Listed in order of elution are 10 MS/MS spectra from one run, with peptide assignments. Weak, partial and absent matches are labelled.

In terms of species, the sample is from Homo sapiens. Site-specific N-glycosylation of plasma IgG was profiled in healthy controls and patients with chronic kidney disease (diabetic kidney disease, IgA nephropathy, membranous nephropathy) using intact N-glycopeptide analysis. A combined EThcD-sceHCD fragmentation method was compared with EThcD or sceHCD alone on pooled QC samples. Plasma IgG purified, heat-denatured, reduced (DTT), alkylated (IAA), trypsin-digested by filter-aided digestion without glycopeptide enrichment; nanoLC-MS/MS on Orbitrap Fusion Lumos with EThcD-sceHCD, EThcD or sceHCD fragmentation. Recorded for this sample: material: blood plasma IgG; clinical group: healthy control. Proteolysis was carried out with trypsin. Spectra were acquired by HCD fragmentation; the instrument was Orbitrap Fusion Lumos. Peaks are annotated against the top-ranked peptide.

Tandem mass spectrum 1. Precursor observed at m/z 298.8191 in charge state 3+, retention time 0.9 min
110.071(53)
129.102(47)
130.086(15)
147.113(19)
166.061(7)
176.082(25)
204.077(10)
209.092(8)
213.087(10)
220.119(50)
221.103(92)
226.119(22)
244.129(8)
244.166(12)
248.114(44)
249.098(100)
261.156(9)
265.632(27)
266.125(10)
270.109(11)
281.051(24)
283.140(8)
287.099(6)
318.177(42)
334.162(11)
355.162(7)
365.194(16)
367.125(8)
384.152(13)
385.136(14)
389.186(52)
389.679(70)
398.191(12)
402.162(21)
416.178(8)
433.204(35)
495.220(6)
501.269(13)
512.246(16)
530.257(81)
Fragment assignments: 147.113 -> y1 +K, 261.156 -> y2 +N, 318.177 -> y3 +G, 433.204 -> y4 +N[Deamidated], 530.257 -> y5 +P, 265.632 -> y5++, 334.162 -> y6++ +H, 398.191 -> y7++ +Q, 365.194 -> b3 +VQH, 129.102 -> y1-H2O, 130.086 -> y1-NH3, 244.129 -> y2-NH3, 416.178 -> y4-NH3, 389.679 -> y7-NH3++, 270.109 -> internal PN[Deamidated]G, 287.099 -> internal N[Deamidated]GN, 384.152 -> internal PN[Deamidated]GN, 110.071 -> imm H
Proposed peptide: VQHPN[Deamidated]GNK (99%)

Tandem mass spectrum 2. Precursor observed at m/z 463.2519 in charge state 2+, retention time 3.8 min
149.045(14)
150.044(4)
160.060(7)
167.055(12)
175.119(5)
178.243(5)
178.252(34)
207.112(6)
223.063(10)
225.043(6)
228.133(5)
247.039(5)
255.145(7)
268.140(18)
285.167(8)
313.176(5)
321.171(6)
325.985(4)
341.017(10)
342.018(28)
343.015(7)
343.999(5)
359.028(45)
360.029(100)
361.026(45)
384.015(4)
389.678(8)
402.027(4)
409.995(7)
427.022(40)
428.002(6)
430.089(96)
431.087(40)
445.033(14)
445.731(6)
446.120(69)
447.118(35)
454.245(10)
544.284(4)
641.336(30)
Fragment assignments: 175.119 -> y1 +R, 544.284 -> y5, 641.336 -> y6 +P, 321.171 -> y6++, 285.167 -> b2 +QR, 255.145 -> y2-NH3, 268.140 -> b2-NH3, 454.245 -> precursor-H2O++
Proposed peptide: QRPGQSPR (45%)

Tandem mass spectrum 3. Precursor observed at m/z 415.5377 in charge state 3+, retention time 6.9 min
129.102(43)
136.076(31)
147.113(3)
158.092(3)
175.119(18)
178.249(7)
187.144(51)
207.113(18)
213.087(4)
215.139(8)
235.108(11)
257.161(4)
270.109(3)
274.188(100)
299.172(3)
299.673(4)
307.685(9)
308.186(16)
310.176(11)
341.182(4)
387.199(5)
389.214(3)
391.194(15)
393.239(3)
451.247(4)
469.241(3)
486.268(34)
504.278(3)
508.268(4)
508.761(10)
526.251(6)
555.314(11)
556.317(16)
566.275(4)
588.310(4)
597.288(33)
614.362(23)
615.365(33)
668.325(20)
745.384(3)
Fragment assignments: 175.119 -> y1 +R, 391.194 -> y3 +SE, 504.278 -> y4 +I, 745.384 -> y7 +PSG, 451.247 -> y8++ +R, 508.761 -> y9++ +N[Deamidated], 158.092 -> y1-NH3, 486.268 -> y4-H2O
Proposed peptide: NNN[Deamidated]RPSGISER (40%); N[Deamidated]NNRPSGISER (30%); NN[Deamidated]NRPSGISER (20%)
Localization is not certain.

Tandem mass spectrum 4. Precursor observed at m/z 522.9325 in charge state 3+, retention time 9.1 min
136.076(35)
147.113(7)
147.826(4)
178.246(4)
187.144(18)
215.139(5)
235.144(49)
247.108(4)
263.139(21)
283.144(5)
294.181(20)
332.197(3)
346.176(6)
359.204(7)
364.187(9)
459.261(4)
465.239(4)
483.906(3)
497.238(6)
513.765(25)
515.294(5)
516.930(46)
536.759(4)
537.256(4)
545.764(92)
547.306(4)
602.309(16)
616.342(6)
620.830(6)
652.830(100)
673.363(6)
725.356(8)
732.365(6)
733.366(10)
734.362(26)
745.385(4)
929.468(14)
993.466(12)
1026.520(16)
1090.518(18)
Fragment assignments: 147.113 -> y1 +K, 993.466 -> y8, 497.238 -> y8++, 1090.518 -> y9 +P, 545.764 -> y9++, 602.309 -> y10++ +L, 652.830 -> y11++ +T, 734.362 -> y12++ +Y, 263.139 -> b2 +VY, 364.187 -> b3 +T, 745.385 -> y6-CH4SO, 929.468 -> y8-CH4SO, 465.239 -> y8-CH4SO++, 536.759 -> y9-H2O++, 537.256 -> y9-NH3++, 620.830 -> y11-CH4SO++, 725.356 -> y12-H2O++, 346.176 -> b3-H2O, 459.261 -> b4-H2O, 1026.520 -> b9-NH3, 513.765 -> b9-NH3++, 235.144 -> a2, 516.930 -> precursor-H2O+++, 187.144 -> internal TL-CO, 215.139 -> internal TL, 136.076 -> imm Y
Proposed peptide: VYTLPPSREEM[Oxidation]TK (98%)

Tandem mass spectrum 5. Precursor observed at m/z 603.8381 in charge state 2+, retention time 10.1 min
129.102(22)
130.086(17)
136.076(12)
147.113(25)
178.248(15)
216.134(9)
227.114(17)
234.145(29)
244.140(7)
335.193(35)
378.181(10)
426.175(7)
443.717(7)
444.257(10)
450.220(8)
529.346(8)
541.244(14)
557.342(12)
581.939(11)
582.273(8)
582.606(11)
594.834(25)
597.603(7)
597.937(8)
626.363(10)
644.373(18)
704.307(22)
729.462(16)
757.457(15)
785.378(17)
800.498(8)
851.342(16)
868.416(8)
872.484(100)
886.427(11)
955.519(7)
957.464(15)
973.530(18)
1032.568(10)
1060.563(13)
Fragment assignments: no ion series assigned
Proposed peptide: not identified

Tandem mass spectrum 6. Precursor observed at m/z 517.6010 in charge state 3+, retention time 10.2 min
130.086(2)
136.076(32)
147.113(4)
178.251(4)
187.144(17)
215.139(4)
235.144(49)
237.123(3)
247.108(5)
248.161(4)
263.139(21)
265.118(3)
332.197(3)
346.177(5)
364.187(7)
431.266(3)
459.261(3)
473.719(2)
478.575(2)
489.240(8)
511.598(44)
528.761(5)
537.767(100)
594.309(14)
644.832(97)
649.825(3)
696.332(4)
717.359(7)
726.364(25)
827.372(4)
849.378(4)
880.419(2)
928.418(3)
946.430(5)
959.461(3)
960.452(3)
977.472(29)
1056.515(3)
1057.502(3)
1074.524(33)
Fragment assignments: 147.113 -> y1 +K, 248.161 -> y2 +T, 880.419 -> y7, 977.472 -> y8 +P, 489.240 -> y8++, 1074.524 -> y9 +P, 537.767 -> y9++, 594.309 -> y10++ +L, 644.832 -> y11++ +T, 726.364 -> y12++ +Y, 263.139 -> b2 +VY, 364.187 -> b3 +T, 130.086 -> y1-NH3, 959.461 -> y8-H2O, 960.452 -> y8-NH3, 1056.515 -> y9-H2O, 1057.502 -> y9-NH3, 528.761 -> y9-H2O++, 717.359 -> y12-H2O++, 346.177 -> b3-H2O, 459.261 -> b4-H2O, 235.144 -> a2, 511.598 -> precursor-H2O+++, 187.144 -> internal TL-CO, 215.139 -> internal TL, 237.123 -> internal YT-CO, 247.108 -> internal YT-H2O, 265.118 -> internal YT, 696.332 -> internal PPSREE, 136.076 -> imm Y
Proposed peptide: VYTLPPSREEMTK (99%)

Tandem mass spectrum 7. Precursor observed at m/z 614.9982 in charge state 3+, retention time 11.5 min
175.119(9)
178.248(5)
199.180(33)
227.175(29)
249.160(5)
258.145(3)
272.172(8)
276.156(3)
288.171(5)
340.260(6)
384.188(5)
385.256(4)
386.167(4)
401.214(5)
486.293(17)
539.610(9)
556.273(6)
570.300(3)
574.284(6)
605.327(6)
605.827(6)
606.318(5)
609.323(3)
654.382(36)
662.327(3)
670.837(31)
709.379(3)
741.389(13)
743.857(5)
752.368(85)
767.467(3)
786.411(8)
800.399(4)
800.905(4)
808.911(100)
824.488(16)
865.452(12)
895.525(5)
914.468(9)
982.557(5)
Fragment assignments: no ion series assigned
Proposed peptide: no confident match

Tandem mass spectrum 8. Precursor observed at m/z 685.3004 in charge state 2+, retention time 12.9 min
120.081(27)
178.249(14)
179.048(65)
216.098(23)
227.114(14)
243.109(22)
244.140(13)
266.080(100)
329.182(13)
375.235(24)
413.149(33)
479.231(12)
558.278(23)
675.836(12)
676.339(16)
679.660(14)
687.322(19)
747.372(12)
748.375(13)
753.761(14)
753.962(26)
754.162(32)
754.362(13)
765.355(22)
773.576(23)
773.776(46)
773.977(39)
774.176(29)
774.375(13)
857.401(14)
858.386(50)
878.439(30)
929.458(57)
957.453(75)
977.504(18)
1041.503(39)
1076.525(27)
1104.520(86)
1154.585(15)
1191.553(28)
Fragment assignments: 179.048 -> y1 +C[Carbamidomethyl], 266.080 -> y2 +S, 413.149 -> y3 +F, 244.140 -> b2 +SR, 558.278 -> b4 +WQ, 687.322 -> b5 +E, 858.386 -> b7 +GN, 957.453 -> b8 +V, 479.231 -> b8++, 1104.520 -> b9 +F, 1191.553 -> b10 +S, 227.114 -> b2-NH3, 929.458 -> a8, 1076.525 -> a9, 120.081 -> imm F
Proposed peptide: SRWQEGNVFSC[Carbamidomethyl] (99%)

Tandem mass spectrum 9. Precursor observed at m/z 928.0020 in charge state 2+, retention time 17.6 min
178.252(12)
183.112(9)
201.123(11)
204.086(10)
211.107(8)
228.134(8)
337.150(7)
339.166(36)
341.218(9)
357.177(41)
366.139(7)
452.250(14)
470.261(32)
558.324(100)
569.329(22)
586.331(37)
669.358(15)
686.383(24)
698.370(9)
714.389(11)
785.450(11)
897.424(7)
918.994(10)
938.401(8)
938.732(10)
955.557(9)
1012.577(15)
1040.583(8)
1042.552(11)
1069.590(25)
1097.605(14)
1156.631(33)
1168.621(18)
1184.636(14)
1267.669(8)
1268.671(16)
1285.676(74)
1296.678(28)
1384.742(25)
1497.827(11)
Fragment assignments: 714.389 -> y6, 1497.827 -> y13, 228.134 -> b2 +NL, 357.177 -> b3 +E, 669.358 -> b6 +PSK, 1168.621 -> y10-NH3, 211.107 -> b2-NH3, 339.166 -> b3-H2O, 918.994 -> precursor-NH3++
Proposed peptide: NLEPSKWTAILGLHM[Oxidation]K selected as M+1 (50%)

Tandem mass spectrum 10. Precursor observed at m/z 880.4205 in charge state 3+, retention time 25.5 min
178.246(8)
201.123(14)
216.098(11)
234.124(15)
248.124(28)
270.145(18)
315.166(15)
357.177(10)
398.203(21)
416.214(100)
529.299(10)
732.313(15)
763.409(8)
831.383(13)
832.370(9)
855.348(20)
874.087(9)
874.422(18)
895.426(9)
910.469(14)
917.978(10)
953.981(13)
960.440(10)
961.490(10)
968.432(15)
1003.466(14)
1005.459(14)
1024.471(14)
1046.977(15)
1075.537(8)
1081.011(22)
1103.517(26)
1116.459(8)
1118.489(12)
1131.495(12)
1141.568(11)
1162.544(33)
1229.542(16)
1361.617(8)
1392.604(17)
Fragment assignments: 248.124 -> y2 +TQ, 416.214 -> y4 +PA, 529.299 -> y5 +L, 1116.459 -> b11, 1229.542 -> b12 +L, 1392.604 -> b13 +Y, 398.203 -> y4-H2O, 234.124 -> a2, 874.422 -> precursor-H2O+++, 270.145 -> internal PAT
Proposed peptide: NFPPSQDASGDLYTTSSQLTLPATQ (90%)
Apparently also in the isolation window: NTVYLQMNSLRAEDTAVYYC[Carbamidomethyl]AR [z=3] - 216.098 -> b2, 315.166 -> b3, 732.313 -> y5, 831.383 -> y6, 1003.466 -> y8, 1118.489 -> y9